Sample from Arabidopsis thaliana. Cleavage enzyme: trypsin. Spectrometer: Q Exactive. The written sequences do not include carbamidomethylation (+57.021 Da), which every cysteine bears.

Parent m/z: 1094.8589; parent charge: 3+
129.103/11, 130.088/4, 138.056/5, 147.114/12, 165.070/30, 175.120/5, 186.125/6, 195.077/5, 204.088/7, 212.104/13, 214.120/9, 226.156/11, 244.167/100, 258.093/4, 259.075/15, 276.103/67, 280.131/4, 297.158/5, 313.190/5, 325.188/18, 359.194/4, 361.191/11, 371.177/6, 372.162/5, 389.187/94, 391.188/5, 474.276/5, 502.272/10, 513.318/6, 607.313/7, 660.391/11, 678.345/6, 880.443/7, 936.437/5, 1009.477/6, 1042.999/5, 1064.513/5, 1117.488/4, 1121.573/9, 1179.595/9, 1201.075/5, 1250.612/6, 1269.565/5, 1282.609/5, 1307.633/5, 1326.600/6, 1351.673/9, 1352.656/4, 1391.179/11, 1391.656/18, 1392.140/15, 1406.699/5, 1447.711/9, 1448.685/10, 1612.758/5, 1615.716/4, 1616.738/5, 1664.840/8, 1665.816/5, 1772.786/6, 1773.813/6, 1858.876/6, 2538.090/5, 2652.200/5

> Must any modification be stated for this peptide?
Yes, namely oxidation on M1.

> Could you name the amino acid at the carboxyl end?
That is lysine (K).

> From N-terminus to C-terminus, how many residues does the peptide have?
The peptide has 30 residues.

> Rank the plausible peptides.
M[+15.9949]QIIGCYAQTELGHGSNVQGLETTATFDPK
ID confidence: 0.99

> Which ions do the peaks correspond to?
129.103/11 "y1-H2O", 130.088/4 "y1-NH3", 138.056/5 "none", 147.114/12 "y1", 165.070/30 "none", 175.120/5 "none", 186.125/6 "int(NV-CO)", 195.077/5 "none", 204.088/7 "none", 212.104/13 "b2-CH4SO", 214.120/9 "int(NV)", 226.156/11 "y2-H2O", 244.167/100 "y2", 258.093/4 "b2-H2O", 259.075/15 "b2-NH3", 276.103/67 "b2", 280.131/4 "none", 297.158/5 "none", 313.190/5 "none", 325.188/18 "b3-CH4SO", 359.194/4 "y3", 361.191/11 "a3", 371.177/6 "b3-H2O", 372.162/5 "b3-NH3", 389.187/94 "b3", 391.188/5 "none", 474.276/5 "a4", 502.272/10 "b4", 513.318/6 "none", 607.313/7 "y5", 660.391/11 "none", 678.345/6 "y6", 880.443/7 "y8", 936.437/5 "none", 1009.477/6 "y9", 1042.999/5 "none", 1064.513/5 "none", 1117.488/4 "none", 1121.573/9 "none", 1179.595/9 "y11", 1201.075/5 "y23++", 1250.612/6 "none", 1269.565/5 "none", 1282.609/5 "y24++", 1307.633/5 "y12", 1326.600/6 "none", 1351.673/9 "none", 1352.656/4 "none", 1391.179/11 "none", 1391.656/18 "none", 1392.140/15 "none", 1406.699/5 "y13", 1447.711/9 "y27++", 1448.685/10 "none", 1612.758/5 "none", 1615.716/4 "none", 1616.738/5 "none", 1664.840/8 "y16", 1665.816/5 "none", 1772.786/6 "none", 1773.813/6 "none", 1858.876/6 "y18", 2538.090/5 "none", 2652.200/5 "none"

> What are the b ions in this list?
b2, b3 and b4.

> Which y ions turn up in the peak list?
y1, y2, y3, y5, y6, y8, y9, y11, y12, y13, y16, y18, y23, y24 and y27.

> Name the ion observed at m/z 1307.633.
m/z 1307.633 is due to y12, that is, the last 12 residues (QGLETTATFDPK), charge 1+.

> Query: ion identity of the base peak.
m/z 244.167 represents y2, namely the last 2 residues (PK), charge 1+.